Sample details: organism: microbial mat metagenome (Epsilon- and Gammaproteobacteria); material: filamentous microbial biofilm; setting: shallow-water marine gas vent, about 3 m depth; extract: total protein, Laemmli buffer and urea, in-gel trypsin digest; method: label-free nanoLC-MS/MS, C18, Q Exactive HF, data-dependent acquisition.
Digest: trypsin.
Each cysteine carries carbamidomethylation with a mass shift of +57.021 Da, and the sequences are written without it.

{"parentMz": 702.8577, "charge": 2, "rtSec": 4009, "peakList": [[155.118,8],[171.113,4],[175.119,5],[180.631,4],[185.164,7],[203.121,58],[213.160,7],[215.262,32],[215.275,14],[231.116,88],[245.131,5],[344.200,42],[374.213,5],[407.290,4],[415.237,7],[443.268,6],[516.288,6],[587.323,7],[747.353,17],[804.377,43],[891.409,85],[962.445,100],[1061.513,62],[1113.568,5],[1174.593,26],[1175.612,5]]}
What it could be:
1. VMIVASGCAAAQAR (50%)
2. VMLVASGCAAAQAR (50%)
Neutral mass: 1403.701 Da
What each peak is under the best match: 171.113 [internal-VA]; 175.119 [y1]; 185.164 [internal-IV-28]; 203.121 [a2]; 213.160 [internal-IV]; 231.116 [b2]; 245.131 [internal-MI]; 344.200 [b3]; 374.213 [y3]; 415.237 [internal-MIVA]; 443.268 [b4]; 516.288 [y5]; 587.323 [y6]; 747.353 [y7]; 804.377 [y8]; 891.409 [y9]; 962.445 [y10]; 1061.513 [y11]; 1174.593 [y12]